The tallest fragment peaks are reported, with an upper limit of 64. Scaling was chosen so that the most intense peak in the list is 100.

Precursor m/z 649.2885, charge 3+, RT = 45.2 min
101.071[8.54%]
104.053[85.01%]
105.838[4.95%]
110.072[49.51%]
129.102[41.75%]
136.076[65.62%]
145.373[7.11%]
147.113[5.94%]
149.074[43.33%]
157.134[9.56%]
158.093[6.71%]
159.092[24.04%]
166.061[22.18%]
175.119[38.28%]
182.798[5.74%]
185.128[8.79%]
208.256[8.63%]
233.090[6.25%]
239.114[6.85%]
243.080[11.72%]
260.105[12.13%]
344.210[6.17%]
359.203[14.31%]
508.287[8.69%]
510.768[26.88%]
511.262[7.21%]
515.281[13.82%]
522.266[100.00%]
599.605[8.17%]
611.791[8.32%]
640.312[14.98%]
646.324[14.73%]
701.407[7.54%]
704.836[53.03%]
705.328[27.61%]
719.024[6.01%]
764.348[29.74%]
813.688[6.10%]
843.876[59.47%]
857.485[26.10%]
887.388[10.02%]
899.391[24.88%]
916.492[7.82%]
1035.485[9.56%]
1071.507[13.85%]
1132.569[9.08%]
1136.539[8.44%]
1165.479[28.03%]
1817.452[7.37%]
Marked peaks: 175.119 y(1) +R | 359.203 y(3) +PS | 522.266 y(4) +Y | 510.768 y(8)++ | 611.791 y(10)++ +SD | 704.836 y(11)++ +W | 843.876 y(13)++ +YD | 260.105 b(2) +MQ | 158.093 y(1)-NH3 | 899.391 y(14)-NH3++ | 243.080 b(2)-NH3 | 101.071 Q immonium | 104.053 M immonium | 136.076 Y immonium | 159.092 W immonium
Best match: MQYDWSDRNLDYPSR (confidence 99%)
Modified residues: none
Precursor error: +0.6 ppm
Matched intensity: 52%
Cleavages seen: 7 of 14
Protein's organism: Homo sapiens
Observed mass: 1944.844 Da
Order taken from the database: M1-Q2, Y3-D4, S6-D7, R8-D11, P13-S14

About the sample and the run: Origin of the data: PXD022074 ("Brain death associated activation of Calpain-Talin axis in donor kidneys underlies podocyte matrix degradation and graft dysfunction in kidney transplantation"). Organism of origin: Homo sapiens. The sample: run type: fraction series; material: kidney cortex biopsy, pooled; fraction: gel slice 05. Protease used: trypsin. Spectrometer: Q Exactive HF.